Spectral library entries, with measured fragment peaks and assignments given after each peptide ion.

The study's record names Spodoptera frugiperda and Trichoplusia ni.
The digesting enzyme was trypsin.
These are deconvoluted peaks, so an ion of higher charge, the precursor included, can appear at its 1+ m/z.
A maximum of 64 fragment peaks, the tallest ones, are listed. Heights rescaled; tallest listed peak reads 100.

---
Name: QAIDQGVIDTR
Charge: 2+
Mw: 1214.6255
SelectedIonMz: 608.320
masses: [120.588, 129.103, 138.624, 154.097, 155.082, 157.133, 172.108, 175.119, 178.232, 182.093, 183.076, 185.129, 200.103, 229.120, 244.093, 259.139, 263.263, 268.167, 274.124, 276.167, 295.178, 296.162, 301.118, 313.188, 391.194, 410.202, 411.191, 428.216, 504.280, 596.271, 603.345, 660.370, 760.379, 771.411, 788.428, 831.428, 886.427, 903.452, 917.420, 922.471, 1016.539, 1087.581, 1197.626]
heights: [1.63, 2.13, 1.49, 7.70, 9.83, 2.12, 16.63, 4.53, 10.68, 18.62, 2.75, 2.15, 24.60, 3.59, 8.68, 3.26, 2.42, 4.42, 3.39, 100.00, 4.20, 10.53, 2.35, 13.27, 18.60, 13.71, 9.00, 3.34, 22.56, 14.07, 10.49, 74.12, 4.17, 14.51, 47.58, 7.70, 4.01, 93.21, 2.68, 26.73, 61.33, 11.44, 68.65]
label: [null, null, null, null, null, "AI-28 internal", "a(2)", "y(1)", null, "b(2)-18", "b(2)-17", "AI internal", "b(2)", "ID internal", "DQ internal", "y(2)-17", null, null, null, "y(2)", "b(3)-18", "b(3)-17", null, "b(3)", "y(3)", "b(4)-18", "b(4)-17", "b(4)", "y(4)", "b(6)-17", "y(5)", "y(6)", null, null, "y(7)", null, "y(8)-17", "y(8)", null, "b(9)-18", "y(9)", "y(10)", null]
Estimated confidence: 0.99

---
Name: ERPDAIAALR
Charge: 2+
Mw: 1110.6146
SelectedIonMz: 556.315
masses: [136.076, 157.133, 175.119, 185.128, 204.135, 229.119, 269.124, 286.151, 328.185, 404.251, 467.542, 498.230, 614.402, 741.834, 824.418, 826.477, 937.501, 982.577, 1093.612, 1107.760, 1111.624]
heights: [3.87, 3.25, 5.39, 1.59, 1.48, 1.56, 4.34, 3.78, 1.52, 1.15, 1.05, 3.48, 4.06, 1.12, 1.18, 14.64, 1.32, 8.11, 7.12, 1.11, 100.00]
label: [null, null, "y(1)", null, null, null, "b(2)-17", "b(2)", null, null, null, "b(4)", "y(6)", null, "b(8)", "y(8)", "b(9)", "y(9)", null, null, "parent"]
Estimated confidence: 0.99

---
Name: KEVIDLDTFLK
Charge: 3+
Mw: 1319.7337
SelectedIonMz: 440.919
masses: [120.081, 129.103, 130.066, 130.086, 132.081, 141.102, 142.527, 147.113, 157.134, 159.092, 170.060, 170.179, 183.149, 185.128, 197.166, 201.123, 217.081, 221.130, 227.001, 229.119, 233.073, 240.134, 249.125, 258.146, 260.198, 261.138, 272.178, 276.156, 289.134, 306.161, 317.130, 333.778, 334.157, 339.204, 345.175, 346.140, 357.213, 363.188, 364.147, 407.268, 421.191, 470.300, 508.317, 510.256, 533.214, 550.238, 585.325, 605.333, 623.341, 633.512, 679.309, 679.320, 696.335, 698.352, 736.431, 809.423, 975.341]
heights: [9.42, 12.92, 1.63, 5.62, 2.25, 2.21, 1.01, 16.71, 75.78, 38.62, 8.10, 1.29, 1.23, 13.27, 2.07, 4.87, 2.60, 1.83, 1.17, 3.02, 1.27, 6.60, 2.22, 12.73, 6.63, 1.89, 1.72, 9.99, 8.06, 14.58, 2.12, 1.87, 8.26, 2.20, 2.56, 8.98, 10.86, 55.42, 2.69, 5.15, 5.78, 2.95, 10.41, 47.56, 1.50, 2.12, 20.87, 3.57, 16.04, 1.48, 22.47, 7.44, 100.00, 6.60, 2.36, 6.86, 1.48]
label: ["F immonium", "y(1)-18", null, "y(1)-17", null, null, null, "y(1)", null, null, null, null, null, null, null, null, null, null, null, null, null, "b(2)-18", null, "b(2)", "y(2)", null, null, null, null, null, null, null, null, "b(3)-18", null, null, "b(3)", null, null, "y(3)", null, "b(4)", "y(4)", null, null, null, "b(5)", "y(5)-18", "y(5)", null, null, null, null, null, "y(6)", null, null]
Estimated confidence: 0.99